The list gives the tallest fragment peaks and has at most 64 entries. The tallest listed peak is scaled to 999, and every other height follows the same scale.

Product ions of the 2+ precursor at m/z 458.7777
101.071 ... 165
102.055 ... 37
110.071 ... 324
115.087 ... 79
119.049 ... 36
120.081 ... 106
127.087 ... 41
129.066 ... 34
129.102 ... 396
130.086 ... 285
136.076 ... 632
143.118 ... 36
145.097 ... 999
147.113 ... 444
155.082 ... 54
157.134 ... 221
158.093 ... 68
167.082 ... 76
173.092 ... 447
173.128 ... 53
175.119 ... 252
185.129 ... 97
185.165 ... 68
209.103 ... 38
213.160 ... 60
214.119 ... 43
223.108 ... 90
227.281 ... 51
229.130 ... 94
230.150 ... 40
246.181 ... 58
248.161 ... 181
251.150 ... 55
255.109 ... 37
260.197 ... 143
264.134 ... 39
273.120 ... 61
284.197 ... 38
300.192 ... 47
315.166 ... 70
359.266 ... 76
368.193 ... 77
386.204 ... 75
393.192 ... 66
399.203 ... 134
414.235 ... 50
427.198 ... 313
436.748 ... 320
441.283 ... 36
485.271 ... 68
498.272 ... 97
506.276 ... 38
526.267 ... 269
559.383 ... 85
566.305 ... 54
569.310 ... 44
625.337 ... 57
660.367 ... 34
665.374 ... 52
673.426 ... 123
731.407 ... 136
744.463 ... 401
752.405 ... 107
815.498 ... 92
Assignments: y1 +K at 147.11 | y2 +L at 260.20 | y3 +V at 359.27 | y5 +SL at 559.38 | y6 +N at 673.43 | y7 +A at 744.46 | y8 +A at 815.50 | b2 +TA at 173.09 | y1-H2O at 129.10 | y1-NH3 at 130.09 | b2-H2O at 155.08 | b5-H2O at 427.20 | a2 at 145.10 | ANS-H2O internal at 255.11 | ANS internal at 273.12 | SLV internal at 300.19 | NSL internal at 315.17 | ANSL internal at 386.20 | NSLV internal at 414.24
Ranking: {"TAANSLVLK": 0.99}
Precursor mass error: +2.1 ppm
Intensity explained: 47%
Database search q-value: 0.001
Observed mass: 915.541 Da
Order not fixed by the main ion series: S5-L6

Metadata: Protein digestion was performed with trypsin. Fragmentation by HCD.